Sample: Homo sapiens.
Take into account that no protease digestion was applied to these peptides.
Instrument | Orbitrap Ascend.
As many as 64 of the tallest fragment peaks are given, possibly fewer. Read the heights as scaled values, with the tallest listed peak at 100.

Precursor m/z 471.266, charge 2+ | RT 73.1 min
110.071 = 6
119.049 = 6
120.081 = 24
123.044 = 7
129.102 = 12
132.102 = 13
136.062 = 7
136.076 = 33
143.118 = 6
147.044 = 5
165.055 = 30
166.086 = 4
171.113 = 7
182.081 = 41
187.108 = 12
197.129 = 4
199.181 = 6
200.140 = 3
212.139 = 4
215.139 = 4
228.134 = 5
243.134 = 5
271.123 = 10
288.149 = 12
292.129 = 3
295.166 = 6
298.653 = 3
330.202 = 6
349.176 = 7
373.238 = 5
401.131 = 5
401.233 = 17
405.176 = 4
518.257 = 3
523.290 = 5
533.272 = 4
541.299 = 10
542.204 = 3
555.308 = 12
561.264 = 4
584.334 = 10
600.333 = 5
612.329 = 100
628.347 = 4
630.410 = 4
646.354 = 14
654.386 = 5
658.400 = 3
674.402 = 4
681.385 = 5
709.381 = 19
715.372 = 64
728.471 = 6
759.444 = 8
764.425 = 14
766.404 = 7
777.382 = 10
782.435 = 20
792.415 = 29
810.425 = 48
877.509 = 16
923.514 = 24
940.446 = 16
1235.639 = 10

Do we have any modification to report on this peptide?
No modification to report.

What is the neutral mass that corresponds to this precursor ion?
940.517 Da, i.e. (m/z − 1.00728) × 2.

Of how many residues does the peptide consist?
Peptide length = 9 residues.

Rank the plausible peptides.
MRLPGGPTL
Estimated confidence: 0.99
Other contenders: nothing close

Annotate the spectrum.
y1 at 132.10; y2-H2O at 215.14; b2-NH3 at 271.12; b2 at 288.15; y3 at 330.20; a3 at 373.24; b3 at 401.23; y6-H2O at 523.29; y6 at 541.30; b5 at 555.31; a6 at 584.33; b6 at 612.33; y7 at 654.39; a7 at 681.39; b7 at 709.38; a8 at 782.44; b8-H2O at 792.42; b8 at 810.43

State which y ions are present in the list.
y1, y3, y6 and y7.

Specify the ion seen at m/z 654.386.
The m/z 654.386 peak is y7, meaning the last 7 residues (LPGGPTL), charge 1+.

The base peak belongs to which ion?
m/z 612.329 is b6: the first 6 residues (MRLPGG), charge 1+.